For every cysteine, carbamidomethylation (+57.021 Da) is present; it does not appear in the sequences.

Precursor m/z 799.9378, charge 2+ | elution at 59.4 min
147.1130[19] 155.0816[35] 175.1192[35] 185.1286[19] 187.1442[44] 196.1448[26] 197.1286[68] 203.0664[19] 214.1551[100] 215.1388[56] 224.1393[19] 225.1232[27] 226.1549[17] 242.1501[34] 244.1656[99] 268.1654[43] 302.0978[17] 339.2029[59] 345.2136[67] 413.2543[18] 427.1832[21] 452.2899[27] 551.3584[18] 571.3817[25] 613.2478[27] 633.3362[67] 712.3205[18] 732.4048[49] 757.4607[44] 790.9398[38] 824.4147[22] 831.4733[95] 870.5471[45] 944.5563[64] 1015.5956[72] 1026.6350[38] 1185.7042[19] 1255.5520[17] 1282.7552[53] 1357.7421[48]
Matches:
1) QLSDEGVIWLLTPK 90%
Chemical formula: C74H119N17O22
Monoisotopic mass: 1597.8716 Da
Precursor error: -6.6 ppm
Matched intensity: 57%
Cleavages seen: 8 of 13
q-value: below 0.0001
Protein: DUF3052 domain-containing protein (FRAAL5048, Q0RFQ3)
Species: Frankia alni
Observed mass: 1597.861 Da
Residues whose order the peaks leave open: Q1-L2, S3-E5, G6-V7
Assignments:
ion	m/z
a2	214.1551
y2	244.1656
internal-LT-H2O	197.1286
y3	345.2136
internal-LT	215.1388
y12	1357.7421
y7	870.5471
internal-LT-CO	187.1442
y6	757.4607
prec-H2O²⁺	790.9398
y9	1026.6350
b2	242.1501
b2-NH3	225.1232
b6-NH3	613.2478
y5	571.3817
b8-H2O	824.4147
b4-NH3	427.1832
y1	147.1130
b2-H2O	224.1393
internal-SD	203.0664
b7-NH3	712.3205
internal-IWL	413.2543
internal-DEG	302.0978
y2-H2O	226.1549

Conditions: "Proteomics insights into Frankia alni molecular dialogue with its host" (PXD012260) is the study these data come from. Organism(s): Frankia alni ACN14a. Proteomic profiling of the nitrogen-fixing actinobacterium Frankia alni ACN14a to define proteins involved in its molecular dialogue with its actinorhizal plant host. Experimental condition: strain: ACN14a. Protease: trypsin. These spectra were measured on Q Exactive.